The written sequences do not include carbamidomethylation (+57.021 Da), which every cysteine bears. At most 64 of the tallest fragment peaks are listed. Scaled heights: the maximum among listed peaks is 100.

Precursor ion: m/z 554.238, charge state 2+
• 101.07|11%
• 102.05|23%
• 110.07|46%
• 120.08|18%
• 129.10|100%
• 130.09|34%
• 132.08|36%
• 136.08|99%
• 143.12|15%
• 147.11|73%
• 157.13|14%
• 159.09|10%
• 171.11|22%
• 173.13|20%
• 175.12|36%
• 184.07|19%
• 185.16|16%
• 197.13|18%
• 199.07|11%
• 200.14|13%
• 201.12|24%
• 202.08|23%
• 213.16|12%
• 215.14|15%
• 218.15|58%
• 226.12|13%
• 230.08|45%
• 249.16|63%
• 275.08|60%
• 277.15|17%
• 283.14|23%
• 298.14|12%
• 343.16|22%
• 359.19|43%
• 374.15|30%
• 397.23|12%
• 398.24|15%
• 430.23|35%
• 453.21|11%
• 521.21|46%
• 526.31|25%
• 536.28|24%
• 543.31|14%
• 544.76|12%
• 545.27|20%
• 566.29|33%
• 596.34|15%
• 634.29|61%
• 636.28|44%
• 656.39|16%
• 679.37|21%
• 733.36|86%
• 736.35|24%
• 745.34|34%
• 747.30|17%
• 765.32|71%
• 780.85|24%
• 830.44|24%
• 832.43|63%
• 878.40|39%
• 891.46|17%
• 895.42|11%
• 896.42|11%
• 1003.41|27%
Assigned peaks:
  175.12 y1
  636.28 y5
  765.32 y6
  878.40 y7
  230.08 b2
  343.16 b3
  747.30 y6-18
  202.08 a2
  101.07 Q immonium
  102.05 E immonium
Interpretation: NDLEDQMSR - almost certain, 99%
Matched intensity: 17% | Cleavages seen: 4 of 8 | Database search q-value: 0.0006 | Precursor neutral mass: 1106.461 Da | Order taken from the database: N1-D2, D5-S8
Further peaks fit a co-eluting peptide: NCVVLGCER (2+), giving b2 275.08, b3 374.15, y4 521.21, y5 634.29, y6 733.36, y7 832.43

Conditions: Digested with trypsin. The fragmentation method was HCD.